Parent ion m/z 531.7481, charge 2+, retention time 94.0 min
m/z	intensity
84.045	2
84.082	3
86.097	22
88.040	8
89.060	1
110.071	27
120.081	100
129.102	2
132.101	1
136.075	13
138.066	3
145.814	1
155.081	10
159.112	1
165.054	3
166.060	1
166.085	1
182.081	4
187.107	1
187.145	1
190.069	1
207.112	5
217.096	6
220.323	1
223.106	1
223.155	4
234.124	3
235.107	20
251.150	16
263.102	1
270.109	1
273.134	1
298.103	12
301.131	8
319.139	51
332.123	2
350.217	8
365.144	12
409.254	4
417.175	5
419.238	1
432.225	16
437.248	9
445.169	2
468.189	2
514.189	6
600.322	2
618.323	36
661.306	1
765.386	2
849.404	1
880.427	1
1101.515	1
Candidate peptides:
1. [Gln->pyro-Glu]-QADFSVLHY | near certain, 99%
Chemical formula: C50H67N11O15; Share of listed intensity explained: 89%; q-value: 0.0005; Organism: Homo sapiens; Precursor neutral mass: 1061.482 Da
Fragment ions: 84.05 [a1], 86.10 [imm L/I], 88.04 [imm D], 110.07 [imm H], 120.08 [imm F], 136.08 [imm Y], 155.08 [a2], 159.11 [int. SV-CO], 182.08 [y1], 187.11 [int. SV], 207.11 [int. FS-CO], 217.10 [int. FS-H2O], 223.16 [int. LH-CO], 235.11 [int. FS], 251.15 [int. LH], 263.10 [int. DF], 270.11 [a3], 298.10 [b3], 301.13 [y2-H2O], 319.14 [y2], 350.22 [int. VLH], 417.18 [a4], 432.23 [y3], 437.25 [int. SVLH], 445.17 [b4], 514.19 [b5-H2O], 600.32 [y5-H2O], 618.32 [y5], 765.39 [y6], 880.43 [y7]

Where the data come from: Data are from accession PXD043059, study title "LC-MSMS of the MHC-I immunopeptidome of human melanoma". The sample was taken from Homo sapiens. Sample conditions: extract: MHC class I immunoprecipitated peptides. No protease was used to prepare these peptides. Instrument for these spectra: orbitrap.